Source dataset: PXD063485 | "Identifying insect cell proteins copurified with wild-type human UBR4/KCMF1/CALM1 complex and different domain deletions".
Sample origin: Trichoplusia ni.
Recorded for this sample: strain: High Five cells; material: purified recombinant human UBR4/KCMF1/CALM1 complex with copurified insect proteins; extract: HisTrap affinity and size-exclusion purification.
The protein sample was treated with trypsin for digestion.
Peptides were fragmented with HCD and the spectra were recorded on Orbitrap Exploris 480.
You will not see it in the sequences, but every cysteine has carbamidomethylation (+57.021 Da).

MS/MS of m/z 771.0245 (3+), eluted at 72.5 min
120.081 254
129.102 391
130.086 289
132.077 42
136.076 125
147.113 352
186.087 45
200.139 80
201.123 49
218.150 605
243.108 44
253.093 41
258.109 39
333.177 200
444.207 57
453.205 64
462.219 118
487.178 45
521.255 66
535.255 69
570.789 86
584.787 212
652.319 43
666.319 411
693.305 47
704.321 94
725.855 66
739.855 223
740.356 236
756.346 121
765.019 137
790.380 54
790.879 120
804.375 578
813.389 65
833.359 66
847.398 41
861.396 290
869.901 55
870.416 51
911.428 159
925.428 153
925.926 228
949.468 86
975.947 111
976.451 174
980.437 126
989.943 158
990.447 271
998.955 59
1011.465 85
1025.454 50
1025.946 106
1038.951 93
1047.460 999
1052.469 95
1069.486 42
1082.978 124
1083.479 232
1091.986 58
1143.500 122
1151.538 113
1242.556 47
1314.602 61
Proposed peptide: TGRSRGFCFVYFENQEDAK
Est. probability: 99%
Calculated mass: 2310.0488 Da; Precursor mass error: +1.3 ppm; Protein match: Transformer-2 protein homolog beta isoform X1 (LOC113491942, A0A7E5V9M5); Protein positions: 193-211; Species: Trichoplusia ni; Precursor neutral mass: 2310.052 Da; Residues whose order the peaks leave open: T1-R3, S4-F9
Peak labels:
120.081 254 Imm-F
129.102 391 y1-H2O
130.086 289 y1-NH3
132.077 42 unassigned
136.076 125 Imm-Y
147.113 352 y1
186.087 45 unassigned
200.139 80 y2-H2O
201.123 49 y2-NH3
218.150 605 y2
243.108 44 int. NQ
253.093 41 unassigned
258.109 39 int. QE
333.177 200 y3
444.207 57 y4-H2O
453.205 64 b8-NH3^2
462.219 118 y4
487.178 45 int. NQED
521.255 66 unassigned
535.255 69 b9^2
570.789 86 unassigned
584.787 212 b10^2
652.319 43 unassigned
666.319 411 b11^2
693.305 47 unassigned
704.321 94 y6
725.855 66 unassigned
739.855 223 b12^2
740.356 236 b12^2 M+1
756.346 121 unassigned
765.019 137 precursor-H2O^3
790.380 54 unassigned
790.879 120 unassigned
804.375 578 b13^2
813.389 65 unassigned
833.359 66 y7
847.398 41 unassigned
861.396 290 b14^2
869.901 55 unassigned
870.416 51 unassigned
911.428 159 unassigned
925.428 153 b15^2
925.926 228 b15^2 M+1
949.468 86 unassigned
975.947 111 unassigned
976.451 174 unassigned
980.437 126 y8
989.943 158 b16^2
990.447 271 b16^2 M+1
998.955 59 y16^2
1011.465 85 unassigned
1025.454 50 unassigned
1025.946 106 unassigned
1038.951 93 b17-NH3^2
1047.460 999 b17^2
1052.469 95 b9-NH3
1069.486 42 unassigned
1082.978 124 b18^2
1083.479 232 b18^2 M+1
1091.986 58 unassigned
1143.500 122 y9
1151.538 113 b10-NH3
1242.556 47 y10
1314.602 61 b11-NH3